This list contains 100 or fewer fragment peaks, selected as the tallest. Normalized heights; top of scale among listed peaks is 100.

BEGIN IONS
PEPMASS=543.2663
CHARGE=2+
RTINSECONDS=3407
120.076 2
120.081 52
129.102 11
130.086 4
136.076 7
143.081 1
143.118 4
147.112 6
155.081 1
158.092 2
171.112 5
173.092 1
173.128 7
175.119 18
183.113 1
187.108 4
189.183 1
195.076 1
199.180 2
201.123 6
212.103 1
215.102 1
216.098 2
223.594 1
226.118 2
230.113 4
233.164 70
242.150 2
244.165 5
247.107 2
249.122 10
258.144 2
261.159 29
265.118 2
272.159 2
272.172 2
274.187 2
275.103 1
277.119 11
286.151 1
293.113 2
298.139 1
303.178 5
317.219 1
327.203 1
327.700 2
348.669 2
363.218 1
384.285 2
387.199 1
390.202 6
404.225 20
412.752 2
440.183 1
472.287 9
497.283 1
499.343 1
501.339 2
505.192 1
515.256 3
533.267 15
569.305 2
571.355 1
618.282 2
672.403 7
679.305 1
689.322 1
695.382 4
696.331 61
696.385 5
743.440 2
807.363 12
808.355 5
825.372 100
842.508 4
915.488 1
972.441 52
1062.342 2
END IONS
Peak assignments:
- immonium F, 120.081
- immonium Y, 136.076
- y1-NH3+, 158.092
- y1+, 175.119
- internal-TQ-H2O, 212.103
- internal-TQ, 230.113
- a2+, 233.164
- internal-FE-CO, 249.122
- b2+, 261.159
- internal-EY-CO, 265.118
- internal-EY-H2O, 275.103
- internal-FE, 277.119
- y2-NH3+, 286.151
- internal-EY, 293.113
- y2+, 303.178
- y5++, 348.669
- y3-NH3+, 387.199
- b3+, 390.202
- y3+, 404.225
- internal-FEY, 440.183
- y4-H2O+, 515.256
- y4+, 533.267
- y5-NH3+, 679.305
- y5+, 696.331
- y6-H2O+, 807.363
- y6+, 825.372
- y7+, 972.441
Sequences that fit:
1. IFEYETQR (confidence 99%)
Calculated mass: 1084.5189 Da
Bond coverage: 7 of 7
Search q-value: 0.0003
Source protein: Emerin (EMD, P50402)
Precursor neutral mass: 1084.518 Da

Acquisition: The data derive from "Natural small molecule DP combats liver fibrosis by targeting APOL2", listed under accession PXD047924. The material is from Homo sapiens. Conditions of this sample: strain: LX-2; material: hepatic stellate cells (live-cell labeling); comparison: 10 µM DP-PT probe versus no-probe control. Digest: trypsin. Instrument and fragmentation method: Q Exactive, HCD.